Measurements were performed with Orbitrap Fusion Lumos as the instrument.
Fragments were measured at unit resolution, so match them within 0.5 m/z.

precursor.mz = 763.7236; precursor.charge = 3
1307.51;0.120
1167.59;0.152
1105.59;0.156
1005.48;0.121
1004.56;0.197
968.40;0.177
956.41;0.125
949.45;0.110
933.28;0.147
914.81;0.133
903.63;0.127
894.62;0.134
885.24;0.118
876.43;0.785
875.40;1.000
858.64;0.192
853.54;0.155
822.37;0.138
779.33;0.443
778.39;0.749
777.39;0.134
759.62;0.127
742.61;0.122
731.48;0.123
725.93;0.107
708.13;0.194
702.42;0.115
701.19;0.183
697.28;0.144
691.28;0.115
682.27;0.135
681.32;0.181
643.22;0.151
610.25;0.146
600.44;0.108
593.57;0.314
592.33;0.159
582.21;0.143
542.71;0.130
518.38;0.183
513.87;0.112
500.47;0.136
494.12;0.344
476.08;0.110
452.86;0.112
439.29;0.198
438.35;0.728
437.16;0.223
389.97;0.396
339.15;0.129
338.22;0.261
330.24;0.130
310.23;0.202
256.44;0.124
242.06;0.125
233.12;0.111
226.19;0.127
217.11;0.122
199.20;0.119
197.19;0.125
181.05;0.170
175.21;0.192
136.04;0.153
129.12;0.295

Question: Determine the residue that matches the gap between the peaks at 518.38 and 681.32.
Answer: Delta = 162.94; match: tyrosine (Y) (residue mass 163.06).

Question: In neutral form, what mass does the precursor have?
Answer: With 1.00728 as the proton mass, (m/z − 1.00728) × 3 = 2288.149 Da.

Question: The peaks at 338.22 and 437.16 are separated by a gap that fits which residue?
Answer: The gap amounts to 98.94; the matching residue is valine (V) at residue mass 99.07.

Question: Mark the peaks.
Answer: 175.21 [y1 +R], 518.38 [y4 +SQK], 681.32 [y5 +Y], 778.39 [y6 +P], 389.97 [y6++], 875.40 [y7 +P], 438.35 [y7++], 1004.56 [y8 +E], 1105.59 [y9 +T], 1307.51 [y11 +DS], 338.22 [b3 +[-17.0265]-QLI], 437.16 [b4 +V], 494.12 [b5 +G], 643.22 [b12++], 708.13 [b13++ +E], 197.19 [a2], 310.23 [a3], 136.04 [imm. Y], 779.33 [y6 13C], 1005.48 [y8 13C]

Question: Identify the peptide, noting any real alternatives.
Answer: [-17.0265]-QLIVGVNKM[+15.9949]DSTEPPYSQKR (very strong, 99%)